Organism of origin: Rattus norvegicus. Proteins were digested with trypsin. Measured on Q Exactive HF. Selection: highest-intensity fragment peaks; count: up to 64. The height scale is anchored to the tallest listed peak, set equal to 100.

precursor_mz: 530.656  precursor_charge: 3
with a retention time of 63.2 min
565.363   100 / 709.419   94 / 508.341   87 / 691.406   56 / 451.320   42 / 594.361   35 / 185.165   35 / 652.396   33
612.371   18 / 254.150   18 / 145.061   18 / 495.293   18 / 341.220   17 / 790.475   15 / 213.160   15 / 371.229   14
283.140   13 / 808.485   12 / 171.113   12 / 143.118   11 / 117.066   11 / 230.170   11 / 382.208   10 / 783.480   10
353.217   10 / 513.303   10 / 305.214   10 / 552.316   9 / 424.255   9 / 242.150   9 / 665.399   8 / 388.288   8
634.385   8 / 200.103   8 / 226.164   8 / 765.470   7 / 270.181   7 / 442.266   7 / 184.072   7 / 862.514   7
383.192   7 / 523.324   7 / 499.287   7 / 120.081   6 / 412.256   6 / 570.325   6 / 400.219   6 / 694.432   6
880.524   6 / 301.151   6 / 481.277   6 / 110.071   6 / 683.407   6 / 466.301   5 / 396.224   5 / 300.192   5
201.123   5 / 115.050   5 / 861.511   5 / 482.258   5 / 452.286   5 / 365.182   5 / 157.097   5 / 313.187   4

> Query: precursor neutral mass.
(m/z − 1.00728) × 3 = 1588.946 Da.

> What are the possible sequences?
1. VLQATVVAVGSGGK(tmtpro) (prob. 99%)

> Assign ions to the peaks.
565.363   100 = y3 / 709.419   94 = y5 / 508.341   87 = y2 / 691.406   56 = y5-18 / 451.320   42 = y1 / 594.361   35 = b6-18 / 185.165   35 = a2 / 652.396   33 = y4
612.371   18 = b6 / 254.150   18 = n/a / 145.061   18 = internal GS / 495.293   18 = b5-18 / 341.220   17 = b3 / 790.475   15 = y6-18 / 213.160   15 = b2 / 371.229   14 = internal ATVV
283.140   13 = internal QAT-18 / 808.485   12 = y6 / 171.113   12 = internal VA / 143.118   11 = internal VA-28 / 117.066   11 = internal GS-28 / 230.170   11 = n/a / 382.208   10 = n/a / 783.480   10 = n/a
353.217   10 = n/a / 513.303   10 = b5 / 305.214   10 = intact tag / 552.316   9 = n/a / 424.255   9 = n/a / 242.150   9 = internal LQ / 665.399   8 = n/a / 388.288   8 = n/a
634.385   8 = y4-18 / 200.103   8 = internal QA / 226.164   8 = y1^2+ / 765.470   7 = n/a / 270.181   7 = internal VVA / 442.266   7 = n/a / 184.072   7 = n/a / 862.514   7 = n/a
383.192   7 = n/a / 523.324   7 = n/a / 499.287   7 = n/a / 120.081   6 = n/a / 412.256   6 = b4 / 570.325   6 = n/a / 400.219   6 = internal QATV / 694.432   6 = n/a
880.524   6 = n/a / 301.151   6 = internal QAT / 481.277   6 = n/a / 110.071   6 = n/a / 683.407   6 = n/a / 466.301   5 = n/a / 396.224   5 = n/a / 300.192   5 = internal TVV
201.123   5 = internal TV / 115.050   5 = internal GG / 861.511   5 = y7-18 / 482.258   5 = n/a / 452.286   5 = n/a / 365.182   5 = n/a / 157.097   5 = internal VG / 313.187   4 = internal LQA

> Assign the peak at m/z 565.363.
m/z 565.363 is assigned as y3, that is, the last 3 residues (GGK), charge 1+.

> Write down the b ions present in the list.
b2, b3, b4, b5 and b6.